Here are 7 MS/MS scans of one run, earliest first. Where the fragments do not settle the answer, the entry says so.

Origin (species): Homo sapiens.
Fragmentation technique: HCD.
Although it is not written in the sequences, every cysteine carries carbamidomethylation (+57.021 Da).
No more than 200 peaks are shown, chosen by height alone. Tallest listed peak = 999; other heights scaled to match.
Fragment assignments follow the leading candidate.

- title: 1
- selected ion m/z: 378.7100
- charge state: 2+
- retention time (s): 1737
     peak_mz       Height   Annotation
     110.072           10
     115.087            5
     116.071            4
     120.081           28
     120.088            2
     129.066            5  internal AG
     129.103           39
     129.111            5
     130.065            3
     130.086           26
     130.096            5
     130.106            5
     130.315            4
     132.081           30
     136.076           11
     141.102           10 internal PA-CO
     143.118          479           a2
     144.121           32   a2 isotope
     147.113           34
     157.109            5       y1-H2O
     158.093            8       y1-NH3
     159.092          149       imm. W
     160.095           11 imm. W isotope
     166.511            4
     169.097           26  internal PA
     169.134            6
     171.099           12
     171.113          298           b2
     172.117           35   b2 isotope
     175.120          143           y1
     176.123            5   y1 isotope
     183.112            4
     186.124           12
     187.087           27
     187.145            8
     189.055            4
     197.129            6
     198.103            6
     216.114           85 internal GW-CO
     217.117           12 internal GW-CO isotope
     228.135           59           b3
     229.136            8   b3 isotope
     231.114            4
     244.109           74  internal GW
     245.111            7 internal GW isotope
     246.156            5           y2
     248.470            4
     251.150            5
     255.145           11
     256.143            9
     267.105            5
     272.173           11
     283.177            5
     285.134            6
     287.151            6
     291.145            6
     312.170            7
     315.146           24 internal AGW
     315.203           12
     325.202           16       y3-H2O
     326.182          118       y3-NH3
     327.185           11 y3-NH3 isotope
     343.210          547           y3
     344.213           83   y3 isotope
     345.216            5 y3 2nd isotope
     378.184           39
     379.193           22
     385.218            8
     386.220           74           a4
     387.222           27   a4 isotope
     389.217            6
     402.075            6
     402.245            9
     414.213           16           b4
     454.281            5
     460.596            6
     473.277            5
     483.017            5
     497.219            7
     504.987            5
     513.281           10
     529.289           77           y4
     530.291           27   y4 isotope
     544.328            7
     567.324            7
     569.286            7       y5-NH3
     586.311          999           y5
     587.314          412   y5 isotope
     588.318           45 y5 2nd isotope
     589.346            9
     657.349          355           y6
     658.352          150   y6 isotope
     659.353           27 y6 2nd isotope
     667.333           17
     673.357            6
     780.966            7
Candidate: VAGWPAR
Estimated confidence: 90%
Alternatives: -
Precursor mass error: -3.2 ppm
Explained intensity: 89%
Bonds covered: 6 of 6
Protein's organism: Homo sapiens
Neutral mass: 755.405 Da
Order not fixed by the main ion series: none

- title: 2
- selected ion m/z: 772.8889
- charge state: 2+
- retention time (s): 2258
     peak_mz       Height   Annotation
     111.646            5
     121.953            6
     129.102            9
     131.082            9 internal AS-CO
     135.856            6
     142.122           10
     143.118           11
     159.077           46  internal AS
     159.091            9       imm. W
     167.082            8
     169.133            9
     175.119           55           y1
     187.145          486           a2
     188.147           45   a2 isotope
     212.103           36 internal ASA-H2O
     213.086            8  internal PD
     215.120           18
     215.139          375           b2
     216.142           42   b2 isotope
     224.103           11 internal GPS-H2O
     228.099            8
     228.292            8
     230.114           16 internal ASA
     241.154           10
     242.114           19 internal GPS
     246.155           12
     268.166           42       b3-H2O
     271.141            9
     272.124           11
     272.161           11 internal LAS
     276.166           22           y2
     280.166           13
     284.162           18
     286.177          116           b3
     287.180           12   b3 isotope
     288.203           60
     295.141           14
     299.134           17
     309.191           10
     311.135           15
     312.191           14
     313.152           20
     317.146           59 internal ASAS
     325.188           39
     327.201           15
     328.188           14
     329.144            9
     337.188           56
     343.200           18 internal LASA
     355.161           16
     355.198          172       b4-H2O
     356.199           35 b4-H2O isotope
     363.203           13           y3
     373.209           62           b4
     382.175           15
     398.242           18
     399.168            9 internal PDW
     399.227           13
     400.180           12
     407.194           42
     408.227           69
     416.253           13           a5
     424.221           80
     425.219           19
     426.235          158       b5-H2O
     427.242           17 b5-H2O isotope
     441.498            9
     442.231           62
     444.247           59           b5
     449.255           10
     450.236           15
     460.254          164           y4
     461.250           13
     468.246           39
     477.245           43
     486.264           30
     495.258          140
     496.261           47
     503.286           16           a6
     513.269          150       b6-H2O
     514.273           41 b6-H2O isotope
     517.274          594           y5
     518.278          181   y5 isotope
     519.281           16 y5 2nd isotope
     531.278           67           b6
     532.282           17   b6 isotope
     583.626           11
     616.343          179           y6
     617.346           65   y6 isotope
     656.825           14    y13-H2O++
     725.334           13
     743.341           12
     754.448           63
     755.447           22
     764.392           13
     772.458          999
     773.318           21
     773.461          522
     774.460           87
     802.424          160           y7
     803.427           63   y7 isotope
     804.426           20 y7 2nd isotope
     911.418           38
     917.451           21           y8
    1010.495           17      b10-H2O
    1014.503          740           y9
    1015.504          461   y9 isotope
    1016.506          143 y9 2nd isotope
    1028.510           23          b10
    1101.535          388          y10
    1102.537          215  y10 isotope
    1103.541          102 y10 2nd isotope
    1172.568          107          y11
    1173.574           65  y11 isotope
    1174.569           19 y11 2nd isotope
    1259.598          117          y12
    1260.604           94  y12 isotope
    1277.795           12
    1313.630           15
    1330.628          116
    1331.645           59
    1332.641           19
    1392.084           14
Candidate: TLASASPDWVGPSTR
Estimated confidence: 99%
Alternatives: -
Precursor mass error: +0.1 ppm
Explained intensity: 66%
Bonds covered: 13 of 14
Protein's organism: Homo sapiens
Neutral mass: 1543.763 Da
Order not fixed by the main ion series: T1-L2

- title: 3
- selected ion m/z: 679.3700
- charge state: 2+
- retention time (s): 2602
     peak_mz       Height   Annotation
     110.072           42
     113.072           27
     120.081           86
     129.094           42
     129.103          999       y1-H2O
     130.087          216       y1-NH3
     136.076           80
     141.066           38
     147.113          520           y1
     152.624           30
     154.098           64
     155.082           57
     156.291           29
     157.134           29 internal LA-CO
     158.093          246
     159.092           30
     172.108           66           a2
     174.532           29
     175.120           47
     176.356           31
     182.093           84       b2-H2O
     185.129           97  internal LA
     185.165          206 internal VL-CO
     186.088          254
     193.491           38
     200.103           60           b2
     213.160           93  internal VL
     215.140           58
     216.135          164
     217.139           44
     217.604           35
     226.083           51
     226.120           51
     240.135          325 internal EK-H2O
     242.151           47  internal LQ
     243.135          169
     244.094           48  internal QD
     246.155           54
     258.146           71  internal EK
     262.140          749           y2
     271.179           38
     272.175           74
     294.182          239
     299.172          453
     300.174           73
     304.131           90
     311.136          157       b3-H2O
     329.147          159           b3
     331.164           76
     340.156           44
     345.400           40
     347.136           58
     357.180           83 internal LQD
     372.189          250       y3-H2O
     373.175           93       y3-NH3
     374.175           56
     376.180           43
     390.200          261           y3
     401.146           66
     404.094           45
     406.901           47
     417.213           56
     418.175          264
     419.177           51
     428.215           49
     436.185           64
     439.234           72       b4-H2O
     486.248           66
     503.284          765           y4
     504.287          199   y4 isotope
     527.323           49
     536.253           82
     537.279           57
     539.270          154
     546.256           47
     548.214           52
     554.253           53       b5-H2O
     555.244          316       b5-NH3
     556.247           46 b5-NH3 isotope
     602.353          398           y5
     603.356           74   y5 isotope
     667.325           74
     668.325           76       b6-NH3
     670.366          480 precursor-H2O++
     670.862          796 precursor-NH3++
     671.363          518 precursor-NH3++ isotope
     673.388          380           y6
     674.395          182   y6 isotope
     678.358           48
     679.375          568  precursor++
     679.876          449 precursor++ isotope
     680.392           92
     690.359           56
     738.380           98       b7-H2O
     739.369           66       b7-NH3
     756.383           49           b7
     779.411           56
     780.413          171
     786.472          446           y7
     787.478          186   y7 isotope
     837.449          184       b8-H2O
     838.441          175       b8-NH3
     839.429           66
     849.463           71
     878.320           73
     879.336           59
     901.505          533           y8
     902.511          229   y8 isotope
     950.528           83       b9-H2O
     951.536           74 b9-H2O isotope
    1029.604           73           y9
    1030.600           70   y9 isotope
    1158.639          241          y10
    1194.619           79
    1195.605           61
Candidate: QAEKDLAVLQDK
Estimated confidence: 99%
Alternatives: -
Precursor mass error: +0.4 ppm
Explained intensity: 71%
Bonds covered: 10 of 11
Protein's organism: Homo sapiens
Neutral mass: 1356.725 Da
Order not fixed by the main ion series: Q1-A2

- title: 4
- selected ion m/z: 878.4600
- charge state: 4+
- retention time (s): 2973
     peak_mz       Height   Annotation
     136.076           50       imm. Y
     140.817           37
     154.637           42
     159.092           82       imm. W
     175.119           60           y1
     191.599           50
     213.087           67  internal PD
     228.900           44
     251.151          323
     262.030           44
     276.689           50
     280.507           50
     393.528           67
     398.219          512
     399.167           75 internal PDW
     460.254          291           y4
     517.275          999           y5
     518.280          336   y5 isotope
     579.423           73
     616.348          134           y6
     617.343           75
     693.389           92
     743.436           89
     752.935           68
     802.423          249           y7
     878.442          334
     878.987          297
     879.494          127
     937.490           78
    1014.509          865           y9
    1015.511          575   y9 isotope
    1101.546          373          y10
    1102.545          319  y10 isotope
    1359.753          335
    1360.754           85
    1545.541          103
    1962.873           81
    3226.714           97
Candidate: RTPPNLLSTLQYPRPSSGTLASASPDWVGPSTR as its M+1 isotope
Estimated confidence: 50%
Alternatives: RTPPN[Deamidated]LLSTLQYPRPSSGTLASASPDWVGPSTR (confidence 5%)
Deamidation and a 13C precursor both add about 1 Da.
Neutral mass: 3509.811 Da (M+1 peak)

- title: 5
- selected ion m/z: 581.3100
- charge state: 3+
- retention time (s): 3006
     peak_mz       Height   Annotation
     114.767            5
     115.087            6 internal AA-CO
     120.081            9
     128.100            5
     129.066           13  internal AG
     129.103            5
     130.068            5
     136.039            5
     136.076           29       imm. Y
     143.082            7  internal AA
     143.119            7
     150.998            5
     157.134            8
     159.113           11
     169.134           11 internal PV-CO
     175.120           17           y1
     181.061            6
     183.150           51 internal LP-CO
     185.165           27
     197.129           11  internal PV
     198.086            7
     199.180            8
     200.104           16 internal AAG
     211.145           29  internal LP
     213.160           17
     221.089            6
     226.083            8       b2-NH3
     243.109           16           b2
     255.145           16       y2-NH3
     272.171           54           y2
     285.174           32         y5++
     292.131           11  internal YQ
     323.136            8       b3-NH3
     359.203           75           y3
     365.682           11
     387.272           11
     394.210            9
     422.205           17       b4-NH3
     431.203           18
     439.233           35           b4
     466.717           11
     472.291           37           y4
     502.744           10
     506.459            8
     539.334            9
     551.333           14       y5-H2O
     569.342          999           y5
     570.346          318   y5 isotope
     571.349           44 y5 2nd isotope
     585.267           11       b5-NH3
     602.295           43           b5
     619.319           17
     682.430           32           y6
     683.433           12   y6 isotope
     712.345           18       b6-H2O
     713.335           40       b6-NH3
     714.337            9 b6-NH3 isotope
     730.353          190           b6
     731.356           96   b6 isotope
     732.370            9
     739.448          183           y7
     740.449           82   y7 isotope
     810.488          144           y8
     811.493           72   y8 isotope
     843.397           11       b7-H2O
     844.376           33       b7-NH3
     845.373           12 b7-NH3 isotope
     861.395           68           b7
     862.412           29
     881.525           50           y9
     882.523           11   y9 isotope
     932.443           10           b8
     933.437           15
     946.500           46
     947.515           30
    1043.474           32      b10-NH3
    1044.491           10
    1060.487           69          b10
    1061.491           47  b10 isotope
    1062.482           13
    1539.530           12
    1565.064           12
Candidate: QNPVYQMAAGLPLSPR
Estimated confidence: 99%
Alternatives: -
Precursor mass error: +5.8 ppm
Explained intensity: 88%
Bonds covered: 13 of 15
Protein's organism: Homo sapiens
Neutral mass: 1740.908 Da
Order not fixed by the main ion series: Q1-N2, P3-V4

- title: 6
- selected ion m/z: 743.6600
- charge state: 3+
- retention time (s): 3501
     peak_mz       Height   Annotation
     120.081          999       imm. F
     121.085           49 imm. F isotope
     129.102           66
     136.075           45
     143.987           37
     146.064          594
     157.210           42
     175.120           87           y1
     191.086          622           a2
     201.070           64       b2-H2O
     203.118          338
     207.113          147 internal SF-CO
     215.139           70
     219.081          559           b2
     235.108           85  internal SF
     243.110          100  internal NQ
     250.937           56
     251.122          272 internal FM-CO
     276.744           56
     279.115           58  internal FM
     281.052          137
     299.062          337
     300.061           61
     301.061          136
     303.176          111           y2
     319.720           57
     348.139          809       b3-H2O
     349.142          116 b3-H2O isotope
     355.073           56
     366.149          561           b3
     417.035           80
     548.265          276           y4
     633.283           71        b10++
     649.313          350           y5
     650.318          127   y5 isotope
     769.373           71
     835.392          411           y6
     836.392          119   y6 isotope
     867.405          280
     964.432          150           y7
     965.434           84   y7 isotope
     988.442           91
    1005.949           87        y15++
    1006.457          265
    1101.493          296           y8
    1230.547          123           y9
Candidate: MSFMNQFLEHEWTNMQR
Estimated confidence: 99%
Alternatives: -
Precursor mass error: -0.9 ppm
Explained intensity: 70%
Bonds covered: 10 of 16
Protein's organism: Homo sapiens
Neutral mass: 2227.958 Da
Order not fixed by the main ion series: M1-S2, M4-L8, N14-M15

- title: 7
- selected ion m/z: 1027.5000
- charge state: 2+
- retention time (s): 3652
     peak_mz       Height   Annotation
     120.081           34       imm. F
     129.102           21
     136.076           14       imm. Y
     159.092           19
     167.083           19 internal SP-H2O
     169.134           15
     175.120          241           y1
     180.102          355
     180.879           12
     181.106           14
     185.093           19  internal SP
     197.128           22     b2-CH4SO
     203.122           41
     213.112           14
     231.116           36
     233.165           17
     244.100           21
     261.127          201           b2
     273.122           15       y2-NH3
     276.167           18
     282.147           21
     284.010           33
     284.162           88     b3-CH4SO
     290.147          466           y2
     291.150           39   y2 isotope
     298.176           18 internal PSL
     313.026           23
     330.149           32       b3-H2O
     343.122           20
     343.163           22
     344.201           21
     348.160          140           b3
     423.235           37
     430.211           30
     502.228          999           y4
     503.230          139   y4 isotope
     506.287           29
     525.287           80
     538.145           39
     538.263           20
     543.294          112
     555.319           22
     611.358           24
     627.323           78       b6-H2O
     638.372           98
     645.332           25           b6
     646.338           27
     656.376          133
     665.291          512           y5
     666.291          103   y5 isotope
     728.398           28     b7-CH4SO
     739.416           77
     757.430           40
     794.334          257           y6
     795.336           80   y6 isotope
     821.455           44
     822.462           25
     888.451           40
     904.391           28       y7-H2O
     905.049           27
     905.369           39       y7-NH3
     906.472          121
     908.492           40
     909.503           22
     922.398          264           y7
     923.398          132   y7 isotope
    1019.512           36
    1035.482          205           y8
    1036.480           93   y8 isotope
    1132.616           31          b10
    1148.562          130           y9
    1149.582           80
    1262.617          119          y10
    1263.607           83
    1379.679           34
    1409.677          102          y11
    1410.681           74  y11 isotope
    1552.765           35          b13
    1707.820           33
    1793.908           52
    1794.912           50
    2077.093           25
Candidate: IM[Oxidation]SPSLFNLLQEYPDDR
Estimated confidence: 99%
Alternatives: -
Precursor mass error: +1.4 ppm
Explained intensity: 69%
Bonds covered: 12 of 16
Protein's organism: Homo sapiens
Neutral mass: 2052.985 Da
Order not fixed by the main ion series: I1-M2, P4-L6, P14-D15